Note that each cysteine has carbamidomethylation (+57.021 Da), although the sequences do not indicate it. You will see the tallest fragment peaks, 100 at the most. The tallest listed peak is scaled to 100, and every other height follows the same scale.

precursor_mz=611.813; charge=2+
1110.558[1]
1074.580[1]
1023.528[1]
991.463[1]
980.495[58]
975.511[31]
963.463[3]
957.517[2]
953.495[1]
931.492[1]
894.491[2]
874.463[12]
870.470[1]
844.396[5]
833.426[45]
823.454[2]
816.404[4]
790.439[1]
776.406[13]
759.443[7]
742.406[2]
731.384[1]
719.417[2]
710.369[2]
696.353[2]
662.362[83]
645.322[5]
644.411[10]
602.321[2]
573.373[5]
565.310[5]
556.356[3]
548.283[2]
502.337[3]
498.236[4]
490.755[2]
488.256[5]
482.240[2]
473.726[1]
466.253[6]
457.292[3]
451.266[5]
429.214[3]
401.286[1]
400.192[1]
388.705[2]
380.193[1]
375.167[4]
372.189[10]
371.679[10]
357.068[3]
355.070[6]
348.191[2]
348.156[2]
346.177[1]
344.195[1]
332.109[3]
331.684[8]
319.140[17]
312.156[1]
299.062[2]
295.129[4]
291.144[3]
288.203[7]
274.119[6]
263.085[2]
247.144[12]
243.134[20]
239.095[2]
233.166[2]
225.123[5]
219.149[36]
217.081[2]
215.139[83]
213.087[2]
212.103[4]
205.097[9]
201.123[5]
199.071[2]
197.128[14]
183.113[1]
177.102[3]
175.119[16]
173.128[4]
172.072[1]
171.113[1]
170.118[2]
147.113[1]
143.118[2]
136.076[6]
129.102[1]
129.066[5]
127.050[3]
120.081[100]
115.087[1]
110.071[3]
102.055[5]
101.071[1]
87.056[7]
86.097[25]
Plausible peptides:
#1 EIFGNPNYLR (prob. 0.99)
Molecular formula: C56H83N15O16 | Share of listed intensity explained: 67% | Backbone bonds with an ion: 8 of 9 | Taxon: Homo sapiens | Order not shown by the fragments: E1-I2
What each peak is: y(1) (175.12), y(2) (288.20), y(3) (451.27), y(4) (565.31), y(5) (662.36), y(5)++ (331.68), y(6) (776.41), y(6)++ (388.71), y(7) (833.43), y(8) (980.50), y(8)++ (490.76), b(2) (243.13), y(4)-NH3 (548.28), y(6)-NH3++ (380.19), y(7)-NH3 (816.40), y(8)-NH3 (963.46), y(8)-NH3++ (482.24), b(2)-H2O (225.12), b(3)-H2O (372.19), b(4)-H2O (429.21), a(1) (102.06), a(2) (215.14), GN internal (172.07), FG-CO internal (177.10), FG internal (205.10), NP internal (212.10), FGN internal (319.14), PNY internal (375.17), imm L/I (86.10), imm N (87.06), imm F (120.08), imm Y (136.08)

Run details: The sample derives from Homo sapiens. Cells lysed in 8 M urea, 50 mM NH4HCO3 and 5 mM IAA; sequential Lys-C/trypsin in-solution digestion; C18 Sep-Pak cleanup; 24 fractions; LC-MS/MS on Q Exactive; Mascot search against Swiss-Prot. Spectra were acquired by HCD fragmentation.